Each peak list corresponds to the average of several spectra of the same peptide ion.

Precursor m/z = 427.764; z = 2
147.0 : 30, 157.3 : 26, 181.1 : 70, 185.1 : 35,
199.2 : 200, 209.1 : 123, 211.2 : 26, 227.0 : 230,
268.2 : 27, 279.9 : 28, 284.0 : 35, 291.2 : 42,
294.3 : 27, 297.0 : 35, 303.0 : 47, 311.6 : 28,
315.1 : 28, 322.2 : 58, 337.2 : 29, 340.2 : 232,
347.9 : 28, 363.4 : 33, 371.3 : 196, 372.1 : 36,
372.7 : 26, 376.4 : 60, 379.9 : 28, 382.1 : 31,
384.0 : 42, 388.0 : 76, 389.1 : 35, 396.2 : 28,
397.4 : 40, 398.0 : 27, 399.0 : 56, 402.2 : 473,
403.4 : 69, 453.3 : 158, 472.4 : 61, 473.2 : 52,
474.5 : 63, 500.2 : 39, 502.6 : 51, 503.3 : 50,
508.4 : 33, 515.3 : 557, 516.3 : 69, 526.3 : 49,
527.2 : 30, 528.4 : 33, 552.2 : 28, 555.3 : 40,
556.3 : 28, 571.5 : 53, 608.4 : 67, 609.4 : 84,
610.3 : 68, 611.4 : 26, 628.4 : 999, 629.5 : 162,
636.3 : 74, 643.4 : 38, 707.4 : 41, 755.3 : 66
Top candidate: EPLLRAR 0.95
PTMs: none
Matched intensity: 60%
Species: Schizosaccharomyces pombe
Residues the ladder does not order: E1-P2, A6-R7
Peak annotations:
402.2 y3
515.3 y4
628.4 y5
227.0 b2
340.2 b3
453.3 b4
609.4 b5
209.1 b2-18
322.2 b3-18
199.2 a2
403.4 y3 iso1
516.3 y4 iso1
629.5 y5 iso1

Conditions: Organism of origin: Schizosaccharomyces pombe. Ions fragmented via CID. Fragments were measured at unit resolution, so match them within 0.5 m/z.